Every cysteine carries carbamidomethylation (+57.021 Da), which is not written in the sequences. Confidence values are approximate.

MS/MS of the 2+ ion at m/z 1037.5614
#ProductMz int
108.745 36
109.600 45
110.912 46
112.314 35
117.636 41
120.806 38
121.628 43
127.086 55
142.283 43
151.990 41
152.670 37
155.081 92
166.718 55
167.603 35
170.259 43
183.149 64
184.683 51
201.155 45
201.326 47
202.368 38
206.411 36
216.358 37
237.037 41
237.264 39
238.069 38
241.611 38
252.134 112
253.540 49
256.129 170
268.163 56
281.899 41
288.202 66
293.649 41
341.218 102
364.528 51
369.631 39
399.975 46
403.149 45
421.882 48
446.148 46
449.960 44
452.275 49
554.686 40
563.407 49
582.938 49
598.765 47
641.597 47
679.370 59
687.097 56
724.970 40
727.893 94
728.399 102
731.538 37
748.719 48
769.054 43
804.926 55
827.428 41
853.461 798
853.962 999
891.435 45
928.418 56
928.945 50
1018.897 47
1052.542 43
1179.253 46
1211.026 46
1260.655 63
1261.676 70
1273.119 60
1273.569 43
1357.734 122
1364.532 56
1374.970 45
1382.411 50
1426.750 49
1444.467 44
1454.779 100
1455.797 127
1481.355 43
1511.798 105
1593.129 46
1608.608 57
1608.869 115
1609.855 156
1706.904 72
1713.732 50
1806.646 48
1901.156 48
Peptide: TGPLPPGPPPEIVIYQ(deam)ELR (fairly high, 90%)
Modifications: deamidation on Q16
Mass error: -3.1 ppm
Intensity explained: 44%
Bonds covered: 7 of 18
Protein match: Prostaglandin reductase 1 (PTGR1, Q14914)
Protein positions: 248-266
Neutral mass: 2073.108 Da
Residues whose order the peaks leave open: T1-P3, P9-E17, L18-R19
Peak assignments: 288.20: y2 +LR | 1357.73: y11 | 679.37: y11++ | 1454.78: y12 +P | 727.89: y12++ | 1511.80: y13 +G | 1608.87: y14 +P | 804.93: y14++ | 853.46: y15++ +P | 256.13: b3 +TGP | 252.13: internal PPG | 268.16: internal GPL | 728.40: y12++ isotope | 853.96: y15++ isotope

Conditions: organism=Homo sapiens. Sample conditions: clinical group: histologically normal; time: adult; material: liver; extract: basic reversed-phase peptide fractionation; method: basic reversed-phase fractionation, LTQ Orbitrap Velos; fraction: 13. Proteins were subjected to digestion with trypsin. Fragmentation method: HCD.